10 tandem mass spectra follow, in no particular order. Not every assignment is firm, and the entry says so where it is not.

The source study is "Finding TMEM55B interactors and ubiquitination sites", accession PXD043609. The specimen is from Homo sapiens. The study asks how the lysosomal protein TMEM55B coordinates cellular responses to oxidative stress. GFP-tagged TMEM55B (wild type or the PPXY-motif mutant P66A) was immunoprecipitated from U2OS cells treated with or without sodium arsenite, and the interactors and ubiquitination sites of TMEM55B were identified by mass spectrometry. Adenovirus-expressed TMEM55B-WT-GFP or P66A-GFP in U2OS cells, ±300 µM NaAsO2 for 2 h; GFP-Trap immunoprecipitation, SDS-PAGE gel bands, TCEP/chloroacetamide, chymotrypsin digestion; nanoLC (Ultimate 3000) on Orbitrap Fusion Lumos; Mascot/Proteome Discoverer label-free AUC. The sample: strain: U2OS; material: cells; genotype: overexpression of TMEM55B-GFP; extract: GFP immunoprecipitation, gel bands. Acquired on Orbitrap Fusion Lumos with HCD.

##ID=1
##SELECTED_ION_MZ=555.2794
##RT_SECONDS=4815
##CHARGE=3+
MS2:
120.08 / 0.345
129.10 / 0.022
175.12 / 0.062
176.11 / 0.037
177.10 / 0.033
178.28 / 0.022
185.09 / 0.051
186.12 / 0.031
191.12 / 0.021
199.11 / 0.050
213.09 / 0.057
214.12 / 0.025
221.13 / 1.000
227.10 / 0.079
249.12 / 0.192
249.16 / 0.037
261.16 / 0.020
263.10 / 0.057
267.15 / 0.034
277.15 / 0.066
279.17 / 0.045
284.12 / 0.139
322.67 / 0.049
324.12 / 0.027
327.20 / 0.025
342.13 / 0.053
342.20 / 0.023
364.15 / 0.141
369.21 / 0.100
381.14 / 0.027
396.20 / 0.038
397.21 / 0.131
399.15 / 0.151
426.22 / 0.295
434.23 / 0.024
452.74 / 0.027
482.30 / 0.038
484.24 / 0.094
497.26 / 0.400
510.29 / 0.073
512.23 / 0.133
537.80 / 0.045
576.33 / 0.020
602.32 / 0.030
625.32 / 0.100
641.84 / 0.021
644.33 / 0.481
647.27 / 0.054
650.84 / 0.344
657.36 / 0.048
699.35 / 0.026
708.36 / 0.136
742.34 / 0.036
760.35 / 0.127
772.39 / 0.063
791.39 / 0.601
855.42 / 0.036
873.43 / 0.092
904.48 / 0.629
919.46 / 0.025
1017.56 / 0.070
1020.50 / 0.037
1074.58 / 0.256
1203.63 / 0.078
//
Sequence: M(+15.99)TINNGLEIEIGDTK
Confidence: 75%
Other contenders: M(+15.99)TINNGLIEEIGDTK 5%; something unlisted 20%
The order of two neighbouring residues is in doubt.
Ions assigned for the leading candidate: 322.67 is y6-H2O^2, 452.74 is y8^2, 537.80 is y10^2, 644.33 is y6-H2O, 904.48 is y8, 1017.56 is y9, 1074.58 is y10

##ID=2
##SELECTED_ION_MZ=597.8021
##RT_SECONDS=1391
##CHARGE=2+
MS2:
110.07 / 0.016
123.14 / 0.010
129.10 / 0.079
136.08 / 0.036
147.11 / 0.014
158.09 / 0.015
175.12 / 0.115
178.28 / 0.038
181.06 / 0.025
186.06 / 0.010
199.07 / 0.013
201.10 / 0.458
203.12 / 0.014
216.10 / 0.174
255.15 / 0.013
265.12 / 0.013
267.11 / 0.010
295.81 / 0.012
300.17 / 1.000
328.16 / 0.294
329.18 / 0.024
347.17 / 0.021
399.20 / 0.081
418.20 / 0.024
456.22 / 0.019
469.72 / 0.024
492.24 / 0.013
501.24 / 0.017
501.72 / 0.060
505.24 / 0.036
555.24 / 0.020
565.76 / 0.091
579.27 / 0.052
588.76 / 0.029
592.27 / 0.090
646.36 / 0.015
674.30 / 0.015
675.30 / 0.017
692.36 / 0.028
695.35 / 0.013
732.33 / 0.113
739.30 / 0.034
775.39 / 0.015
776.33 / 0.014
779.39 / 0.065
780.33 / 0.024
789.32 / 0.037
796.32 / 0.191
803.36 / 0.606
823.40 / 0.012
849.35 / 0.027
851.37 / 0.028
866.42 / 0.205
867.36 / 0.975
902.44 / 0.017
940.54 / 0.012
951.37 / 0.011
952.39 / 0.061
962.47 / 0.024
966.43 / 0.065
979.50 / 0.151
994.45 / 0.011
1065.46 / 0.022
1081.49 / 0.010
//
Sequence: SQISSLSSTER
Confidence: 99%
Other contenders: none
Modifications: none
Molecular formula: C47H83N15O21
Matched intensity: 15%
Ions assigned: 158.09 is y1-NH3, 175.12 is y1, 199.07 is b2-NH3, 216.10 is b2, 329.18 is b3, 492.24 is y4, 579.27 is y5, 692.36 is y6, 779.39 is y7, 866.42 is y8, 962.47 is y9-NH3, 979.50 is y9

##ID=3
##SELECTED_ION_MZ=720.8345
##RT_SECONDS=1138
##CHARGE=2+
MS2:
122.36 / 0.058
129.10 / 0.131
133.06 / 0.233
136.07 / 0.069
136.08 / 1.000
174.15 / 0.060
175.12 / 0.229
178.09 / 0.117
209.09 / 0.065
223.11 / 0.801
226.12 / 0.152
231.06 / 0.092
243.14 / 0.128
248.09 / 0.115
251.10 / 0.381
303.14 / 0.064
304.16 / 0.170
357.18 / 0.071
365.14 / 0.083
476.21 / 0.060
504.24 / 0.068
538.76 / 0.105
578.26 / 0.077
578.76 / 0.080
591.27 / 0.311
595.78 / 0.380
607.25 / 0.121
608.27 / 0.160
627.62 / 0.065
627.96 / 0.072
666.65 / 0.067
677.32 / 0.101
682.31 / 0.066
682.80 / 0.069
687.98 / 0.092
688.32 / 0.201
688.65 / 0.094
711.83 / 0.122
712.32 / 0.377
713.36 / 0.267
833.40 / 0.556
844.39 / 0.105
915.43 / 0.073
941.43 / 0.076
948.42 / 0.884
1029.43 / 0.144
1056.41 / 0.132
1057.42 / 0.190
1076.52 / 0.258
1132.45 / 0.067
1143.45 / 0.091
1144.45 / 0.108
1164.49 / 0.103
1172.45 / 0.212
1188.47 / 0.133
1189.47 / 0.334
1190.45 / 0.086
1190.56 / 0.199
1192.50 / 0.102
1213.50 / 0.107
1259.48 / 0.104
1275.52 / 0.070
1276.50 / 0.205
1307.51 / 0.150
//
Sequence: SYNKDLESAEER
Confidence: 99%
Other contenders: none
Modifications: none
Molecular formula: C59H93N17O25
Matched intensity: 56%
Ions assigned: 136.08 is immonium Y, 175.12 is y1, 223.11 is a2, 243.14 is int NK, 251.10 is b2, 304.16 is y2, 365.14 is b3, 476.21 is b4-NH3, 504.24 is y4, 538.76 is y9^2, 591.27 is y5, 595.78 is y10^2, 608.27 is b5, 677.32 is y11^2, 711.83 is precursor-H2O^2, 712.32 is precursor-NH3^2, 833.40 is y7, 948.42 is y8, 1076.52 is y9, 1190.56 is y10

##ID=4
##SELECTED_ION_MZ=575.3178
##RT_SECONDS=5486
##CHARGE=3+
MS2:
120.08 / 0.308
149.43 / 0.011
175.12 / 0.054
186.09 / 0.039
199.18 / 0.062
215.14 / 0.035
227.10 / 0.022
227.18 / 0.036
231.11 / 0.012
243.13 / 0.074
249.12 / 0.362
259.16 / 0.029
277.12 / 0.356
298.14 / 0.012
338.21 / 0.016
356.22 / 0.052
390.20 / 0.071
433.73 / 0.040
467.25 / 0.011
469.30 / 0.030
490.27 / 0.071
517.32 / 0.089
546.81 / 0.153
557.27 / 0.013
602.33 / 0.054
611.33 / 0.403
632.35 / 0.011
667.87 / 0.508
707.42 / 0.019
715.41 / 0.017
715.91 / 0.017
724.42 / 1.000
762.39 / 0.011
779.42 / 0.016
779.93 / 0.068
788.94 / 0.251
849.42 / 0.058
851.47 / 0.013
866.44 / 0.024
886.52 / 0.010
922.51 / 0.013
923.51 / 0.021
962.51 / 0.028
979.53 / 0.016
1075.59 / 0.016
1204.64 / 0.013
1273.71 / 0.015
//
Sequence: FELLEILSFDSVRR
Confidence: 99%
Other contenders: none
Modifications: none
Molecular formula: C79H126N20O23
Matched intensity: 95%
Ions assigned: 120.08 is immonium F, 175.12 is y1, 199.18 is int LL-CO, 215.14 is int EL-CO, 227.18 is int LL, 243.13 is int EL, 249.12 is a2, 259.16 is y4^2, 277.12 is b2, 338.21 is int ELL-H2O, 356.22 is int ELL, 390.20 is b3, 433.73 is y7^2, 469.30 is int LLEI, 490.27 is y8^2, 517.32 is y4, 546.81 is y9^2, 602.33 is y10-H2O^2, 611.33 is y10^2, 632.35 is y5, 667.87 is y11^2, 715.41 is y12-H2O^2, 715.91 is y12-H2O^2 iso1, 724.42 is y12^2, 762.39 is y6-NH3, 779.42 is y6, 779.93 is y13-H2O^2, 788.94 is y13^2, 849.42 is y7-NH3, 866.44 is y7, 962.51 is y8-NH3, 979.53 is y8, 1075.59 is y9-NH3, 1204.64 is y10-NH3

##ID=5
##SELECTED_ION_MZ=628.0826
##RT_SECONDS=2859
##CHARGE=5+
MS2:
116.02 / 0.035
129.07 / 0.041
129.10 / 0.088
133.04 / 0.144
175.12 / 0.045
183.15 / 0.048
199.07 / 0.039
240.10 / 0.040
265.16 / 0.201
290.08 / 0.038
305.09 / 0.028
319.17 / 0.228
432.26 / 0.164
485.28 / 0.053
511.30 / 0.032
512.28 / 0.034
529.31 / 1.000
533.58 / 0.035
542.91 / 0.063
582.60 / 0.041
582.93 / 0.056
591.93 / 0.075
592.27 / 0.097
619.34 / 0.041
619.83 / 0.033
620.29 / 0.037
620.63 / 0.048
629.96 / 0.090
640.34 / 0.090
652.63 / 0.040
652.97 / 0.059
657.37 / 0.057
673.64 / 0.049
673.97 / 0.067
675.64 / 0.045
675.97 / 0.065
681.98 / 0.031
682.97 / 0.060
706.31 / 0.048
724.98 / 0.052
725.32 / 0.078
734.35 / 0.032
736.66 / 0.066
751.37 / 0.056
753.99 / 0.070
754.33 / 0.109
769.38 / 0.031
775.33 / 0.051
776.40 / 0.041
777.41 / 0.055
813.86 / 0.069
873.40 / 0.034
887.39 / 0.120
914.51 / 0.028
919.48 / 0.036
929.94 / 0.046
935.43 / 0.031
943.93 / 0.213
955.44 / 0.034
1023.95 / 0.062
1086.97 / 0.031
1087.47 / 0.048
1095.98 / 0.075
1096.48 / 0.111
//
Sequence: KLEYGGQTWHEHC(+57.02)FLC(+57.02)SGC(+57.02)EQPLGSR
Confidence: 90%
Other contenders: none
Modifications: carbamidomethylation on C13, carbamidomethylation on C16 and carbamidomethylation on C19
Molecular formula: C134H198N40O42S3
Matched intensity: 66%
Ions assigned: 133.04 is immonium C(cam), 175.12 is y1, 265.16 is y5^2, 290.08 is int C(+57.02)E, 305.09 is int C(+57.02)SG, 319.17 is y3, 432.26 is y4, 511.30 is y5-H2O, 512.28 is y5-NH3, 529.31 is y5, 542.91 is b13^3, 591.93 is b14^3, 592.27 is b14^3 iso1, 640.34 is y6-NH3, 657.37 is y6, 682.97 is b16^3, 753.99 is y18^3, 754.33 is y18^3 iso1, 769.38 is y7-NH3, 813.86 is b13^2, 887.39 is b14^2, 935.43 is b15-NH3^2, 943.93 is b15^2, 1023.95 is b16^2, 1086.97 is b18-H2O^2, 1087.47 is b18-NH3^2, 1095.98 is b18^2, 1096.48 is b18^2 iso1

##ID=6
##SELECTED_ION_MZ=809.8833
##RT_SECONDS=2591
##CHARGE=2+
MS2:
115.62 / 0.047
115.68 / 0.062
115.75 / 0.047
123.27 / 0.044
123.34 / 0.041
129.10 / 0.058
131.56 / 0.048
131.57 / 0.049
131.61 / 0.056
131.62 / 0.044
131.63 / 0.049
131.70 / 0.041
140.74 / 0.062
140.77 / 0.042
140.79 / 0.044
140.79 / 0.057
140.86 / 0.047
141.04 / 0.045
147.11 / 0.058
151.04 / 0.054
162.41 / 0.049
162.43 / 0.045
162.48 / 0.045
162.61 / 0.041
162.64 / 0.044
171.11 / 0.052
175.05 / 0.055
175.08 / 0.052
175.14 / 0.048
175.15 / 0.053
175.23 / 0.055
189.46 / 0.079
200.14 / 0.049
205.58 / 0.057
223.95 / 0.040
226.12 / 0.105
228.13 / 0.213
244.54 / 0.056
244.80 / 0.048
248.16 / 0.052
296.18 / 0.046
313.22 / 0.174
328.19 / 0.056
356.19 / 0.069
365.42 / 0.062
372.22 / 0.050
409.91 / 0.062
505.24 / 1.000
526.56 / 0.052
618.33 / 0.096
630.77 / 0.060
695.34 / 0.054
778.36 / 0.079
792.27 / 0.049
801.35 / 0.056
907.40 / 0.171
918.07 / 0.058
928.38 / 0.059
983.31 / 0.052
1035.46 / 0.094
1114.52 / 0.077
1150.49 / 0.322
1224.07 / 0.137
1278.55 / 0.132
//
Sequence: IGGLQDQEC(+57.02)IPC(+57.02)TK
Confidence: 99%
Other contenders: none
Modifications: carbamidomethylation on C9 and carbamidomethylation on C12
Molecular formula: C66H111N19O24S2
Matched intensity: 50%
Ions assigned: 129.10 is y1-H2O, 147.11 is y1, 171.11 is b2, 200.14 is a3, 228.13 is b3, 248.16 is y2, 356.19 is int GGLQ, 505.24 is y4, 618.33 is y5, 630.77 is y10-H2O^2, 695.34 is b7-NH3, 778.36 is y6, 907.40 is y7, 1035.46 is y8, 1114.52 is b10, 1150.49 is y9, 1278.55 is y10

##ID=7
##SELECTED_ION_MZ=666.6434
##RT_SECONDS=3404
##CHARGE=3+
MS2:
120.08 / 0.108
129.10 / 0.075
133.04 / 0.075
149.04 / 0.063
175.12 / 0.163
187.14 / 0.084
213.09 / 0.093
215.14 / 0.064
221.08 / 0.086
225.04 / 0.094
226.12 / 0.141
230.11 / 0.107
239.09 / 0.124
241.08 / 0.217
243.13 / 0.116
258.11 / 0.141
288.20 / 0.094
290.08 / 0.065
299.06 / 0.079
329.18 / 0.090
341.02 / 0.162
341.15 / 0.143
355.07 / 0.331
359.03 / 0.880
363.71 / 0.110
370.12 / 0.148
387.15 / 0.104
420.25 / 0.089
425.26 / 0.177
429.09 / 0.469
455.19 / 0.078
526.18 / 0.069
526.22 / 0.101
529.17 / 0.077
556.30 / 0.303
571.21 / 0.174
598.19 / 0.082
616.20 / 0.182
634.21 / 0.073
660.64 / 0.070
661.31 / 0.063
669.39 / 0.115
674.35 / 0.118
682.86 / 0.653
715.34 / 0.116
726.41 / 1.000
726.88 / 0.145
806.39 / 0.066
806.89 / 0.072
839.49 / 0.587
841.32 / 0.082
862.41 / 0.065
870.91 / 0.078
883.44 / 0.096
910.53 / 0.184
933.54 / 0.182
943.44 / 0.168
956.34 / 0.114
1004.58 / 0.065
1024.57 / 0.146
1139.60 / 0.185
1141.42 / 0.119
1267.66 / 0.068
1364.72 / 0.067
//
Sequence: QEEC(+57.02)SPQDNALGLMHLR
Confidence: 99%
Other contenders: none
Modifications: carbamidomethylation on C4
Molecular formula: C81H132N26O29S2
Matched intensity: 60%
Ions assigned: 133.04 is immonium C(cam), 175.12 is y1, 226.12 is int PQ, 230.11 is a2, 241.08 is b2-NH3, 258.11 is b2, 288.20 is y2, 290.08 is int EC(+57.02), 341.15 is int PQD, 363.71 is y6^2, 370.12 is b3-NH3, 387.15 is b3, 420.25 is y7^2, 425.26 is y3, 455.19 is int PQDN, 526.22 is int PQDNA, 529.17 is b4-H2O, 556.30 is y4, 616.20 is b5-H2O, 634.21 is b5, 660.64 is precursor-H2O^3, 669.39 is y5, 674.35 is y12-NH3^2, 682.86 is y12^2, 726.41 is y6, 806.39 is y14^2, 806.89 is y14^2 iso1, 839.49 is y7, 841.32 is b7-H2O, 870.91 is y15^2, 910.53 is y8, 956.34 is b8-H2O, 1024.57 is y9, 1139.60 is y10, 1141.42 is b10-H2O, 1267.66 is y11, 1364.72 is y12

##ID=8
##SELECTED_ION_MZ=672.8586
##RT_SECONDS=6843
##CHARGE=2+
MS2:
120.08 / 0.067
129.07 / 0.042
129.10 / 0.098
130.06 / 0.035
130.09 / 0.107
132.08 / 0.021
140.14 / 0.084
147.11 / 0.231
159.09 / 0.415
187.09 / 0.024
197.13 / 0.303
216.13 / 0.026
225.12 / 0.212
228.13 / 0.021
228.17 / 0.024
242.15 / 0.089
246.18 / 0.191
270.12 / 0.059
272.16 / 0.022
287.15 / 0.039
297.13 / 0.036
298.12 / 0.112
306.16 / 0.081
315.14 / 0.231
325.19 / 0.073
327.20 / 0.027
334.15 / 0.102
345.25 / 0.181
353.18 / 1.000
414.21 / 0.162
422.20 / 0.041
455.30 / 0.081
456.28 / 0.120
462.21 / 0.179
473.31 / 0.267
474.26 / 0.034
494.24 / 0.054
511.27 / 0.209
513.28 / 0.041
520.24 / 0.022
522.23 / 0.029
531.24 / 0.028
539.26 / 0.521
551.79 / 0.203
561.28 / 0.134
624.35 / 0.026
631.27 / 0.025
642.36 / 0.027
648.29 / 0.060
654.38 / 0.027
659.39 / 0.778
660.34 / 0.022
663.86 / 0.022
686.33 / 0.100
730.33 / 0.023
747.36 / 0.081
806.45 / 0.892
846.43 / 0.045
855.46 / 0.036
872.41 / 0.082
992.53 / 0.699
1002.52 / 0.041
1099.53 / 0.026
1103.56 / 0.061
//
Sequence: (-17.03)-QIQWFWQVVK
Confidence: 99%
Other contenders: none
Modifications: cyclisation to pyroglutamate on the N-terminus
Molecular formula: C68H93N15O14
Matched intensity: 87%
Ions assigned: 120.08 is immonium F, 129.10 is y1-H2O, 130.09 is y1-NH3, 147.11 is y1, 159.09 is immonium W, 197.13 is a2, 225.12 is b2, 228.13 is int QV, 228.17 is y2-H2O, 242.15 is int IQ, 246.18 is y2, 287.15 is int QW-CO, 306.16 is int WF-CO, 315.14 is int QW, 325.19 is a3, 327.20 is int QVV, 334.15 is int WF, 345.25 is y3, 353.18 is b3, 414.21 is int WQV, 455.30 is y4-H2O, 456.28 is y4-NH3, 462.21 is int QWF, 473.31 is y4, 511.27 is a4, 513.28 is int WQVV, 520.24 is int WFW, 522.23 is b4-NH3, 539.26 is b4, 561.28 is int FWQV, 642.36 is y5-NH3, 648.29 is int QWFW, 659.39 is y5, 663.86 is precursor-H2O^2, 686.33 is b5, 806.45 is y6, 872.41 is b6, 992.53 is y7, 1099.53 is b8, 1103.56 is y8-NH3

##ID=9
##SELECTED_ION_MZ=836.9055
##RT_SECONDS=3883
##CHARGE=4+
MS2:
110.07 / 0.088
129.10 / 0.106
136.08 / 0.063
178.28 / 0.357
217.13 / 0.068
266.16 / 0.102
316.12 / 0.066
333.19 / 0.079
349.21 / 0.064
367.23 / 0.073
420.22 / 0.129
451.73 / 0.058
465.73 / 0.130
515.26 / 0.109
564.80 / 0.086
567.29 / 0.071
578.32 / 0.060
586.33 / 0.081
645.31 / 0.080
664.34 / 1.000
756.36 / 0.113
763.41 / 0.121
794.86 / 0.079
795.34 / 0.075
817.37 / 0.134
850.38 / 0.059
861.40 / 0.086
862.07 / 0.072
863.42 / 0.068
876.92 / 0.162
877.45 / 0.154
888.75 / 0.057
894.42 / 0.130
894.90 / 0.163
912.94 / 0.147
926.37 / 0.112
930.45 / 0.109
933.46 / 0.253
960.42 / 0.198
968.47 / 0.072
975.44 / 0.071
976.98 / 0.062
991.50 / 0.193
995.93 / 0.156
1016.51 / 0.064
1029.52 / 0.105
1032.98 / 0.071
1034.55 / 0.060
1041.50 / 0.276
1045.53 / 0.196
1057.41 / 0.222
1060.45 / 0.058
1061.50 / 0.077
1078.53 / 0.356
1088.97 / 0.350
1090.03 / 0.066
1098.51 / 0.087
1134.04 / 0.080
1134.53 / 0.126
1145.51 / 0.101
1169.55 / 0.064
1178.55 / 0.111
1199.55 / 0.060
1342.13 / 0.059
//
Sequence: HKGEMAYIVVQNHMNLSENASNNVPFSWK
Confidence: 99%
Other contenders: none
Modifications: none
Molecular formula: C147H222N42O44S2
Matched intensity: 57%
Ions assigned: 110.07 is immonium H, 129.10 is y1-H2O, 136.08 is immonium Y, 266.16 is b2, 316.12 is int SNN, 333.19 is y2, 420.22 is y3, 465.73 is b8^2, 515.26 is b9^2, 564.80 is b10^2, 567.29 is y4, 664.34 is y5, 756.36 is b20^3, 763.41 is y6, 817.37 is b7, 861.40 is b23^3, 876.92 is b15^2, 877.45 is y7, 894.42 is b24^3, 930.45 is b8, 933.46 is b16^2, 968.47 is b17-NH3^2, 976.98 is b17^2, 991.50 is y8, 1029.52 is b9, 1032.98 is b18-NH3^2, 1041.50 is b18^2, 1061.50 is y9-NH3, 1078.53 is y9, 1098.51 is b19^2, 1134.04 is b20^2, 1199.55 is y21-NH3^2

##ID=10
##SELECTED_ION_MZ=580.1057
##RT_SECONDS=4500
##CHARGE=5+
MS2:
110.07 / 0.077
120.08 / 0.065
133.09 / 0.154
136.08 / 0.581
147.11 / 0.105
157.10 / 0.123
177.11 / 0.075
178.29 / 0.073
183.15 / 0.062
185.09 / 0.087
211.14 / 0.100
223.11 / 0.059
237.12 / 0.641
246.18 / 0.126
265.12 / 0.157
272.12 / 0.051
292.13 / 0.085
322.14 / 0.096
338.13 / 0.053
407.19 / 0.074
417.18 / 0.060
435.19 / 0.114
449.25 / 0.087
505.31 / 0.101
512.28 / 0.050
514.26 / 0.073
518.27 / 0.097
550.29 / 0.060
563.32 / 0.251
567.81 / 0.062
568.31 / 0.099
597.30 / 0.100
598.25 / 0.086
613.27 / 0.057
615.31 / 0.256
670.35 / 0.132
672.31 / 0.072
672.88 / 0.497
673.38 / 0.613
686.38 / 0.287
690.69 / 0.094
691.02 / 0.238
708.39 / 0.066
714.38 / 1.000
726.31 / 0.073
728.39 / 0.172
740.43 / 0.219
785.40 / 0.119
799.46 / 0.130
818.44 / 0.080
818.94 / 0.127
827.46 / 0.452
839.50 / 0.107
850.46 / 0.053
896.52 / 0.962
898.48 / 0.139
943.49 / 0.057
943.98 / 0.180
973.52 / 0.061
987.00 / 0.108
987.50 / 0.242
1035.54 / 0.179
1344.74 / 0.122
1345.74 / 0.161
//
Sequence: LRDETVLPSSYYQPLVHLLC(+57.02)HEVK
Confidence: 99%
Other contenders: none
Modifications: carbamidomethylation on C20
Molecular formula: C131H206N34O38S
Matched intensity: 61%
Ions assigned: 110.07 is immonium H, 136.08 is immonium Y, 147.11 is y1, 157.10 is int PS-CO, 183.15 is int LP-CO, 185.09 is int PS, 211.14 is int LP, 246.18 is y2, 272.12 is int PSS, 292.13 is int YQ, 338.13 is int SSY, 435.19 is int PSSY, 512.28 is y4, 514.26 is b4, 518.27 is y8^2, 567.81 is y9^2, 597.30 is b5-H2O, 598.25 is int PSSYY, 615.31 is b5, 672.31 is y5, 672.88 is y11^2, 673.38 is y11^2 iso1, 686.38 is a6, 690.69 is y17^3, 714.38 is b6, 726.31 is int PSSYYQ, 785.40 is y6, 799.46 is a7, 818.44 is y13^2, 818.94 is y13^2 iso1, 827.46 is b7, 898.48 is y7, 943.49 is y15^2, 987.00 is y16^2, 987.50 is y16^2 iso1, 1035.54 is y8, 1344.74 is y11, 1345.74 is y11 iso1